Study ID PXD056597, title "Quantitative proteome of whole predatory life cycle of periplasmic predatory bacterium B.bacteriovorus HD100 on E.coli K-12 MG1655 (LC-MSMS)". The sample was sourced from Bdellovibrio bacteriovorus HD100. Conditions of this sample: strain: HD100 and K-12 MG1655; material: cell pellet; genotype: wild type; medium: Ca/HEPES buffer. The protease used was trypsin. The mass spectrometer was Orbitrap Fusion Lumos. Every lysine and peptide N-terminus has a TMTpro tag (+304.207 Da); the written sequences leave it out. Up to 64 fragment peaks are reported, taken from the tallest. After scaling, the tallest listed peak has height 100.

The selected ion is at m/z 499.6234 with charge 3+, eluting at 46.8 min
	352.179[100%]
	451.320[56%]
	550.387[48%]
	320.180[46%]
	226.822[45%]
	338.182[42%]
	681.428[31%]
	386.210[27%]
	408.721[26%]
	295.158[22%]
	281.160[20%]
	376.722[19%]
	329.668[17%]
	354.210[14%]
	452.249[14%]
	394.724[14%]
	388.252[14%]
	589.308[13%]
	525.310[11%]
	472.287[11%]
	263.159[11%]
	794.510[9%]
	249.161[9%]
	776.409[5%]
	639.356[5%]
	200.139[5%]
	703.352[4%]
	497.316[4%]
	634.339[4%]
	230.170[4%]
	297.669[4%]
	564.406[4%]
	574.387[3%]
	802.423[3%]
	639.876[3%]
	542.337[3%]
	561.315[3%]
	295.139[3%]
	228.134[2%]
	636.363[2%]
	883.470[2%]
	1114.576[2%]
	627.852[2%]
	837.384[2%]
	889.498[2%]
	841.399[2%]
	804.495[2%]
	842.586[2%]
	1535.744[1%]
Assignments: [(451.320, "y1+ +K"), (550.387, "y2+ +V"), (681.428, "y3+ +M"), (794.510, "y4+ +L"), (452.249, "b1+ +M(ox)"), (589.308, "b2+ +H"), (295.158, "b2++"), (703.352, "b3+ +N"), (352.179, "b3++"), (408.721, "b4++ +L"), (525.310, "b2-CH4SO+"), (639.356, "b3-CH4SO+"), (561.315, "a2+"), (200.139, "int NL-CO"), (228.134, "int NL")]
Best hit: M(ox)HNLMVK [confident]
Molecular formula: C53[13C]14H115N13[15N]4O16S2
Calculated mass: 1495.8500 Da
Error: -1.1 ppm
Explained intensity: 50%
Backbone bonds with an ion: 6 of 6
Protein: 2-oxoisovalerate dehydrogenase subunit alpha (Bd0972, Q6MP90)
Location: 58-64
Observed mass: 1495.848 Da
Order taken from the database: none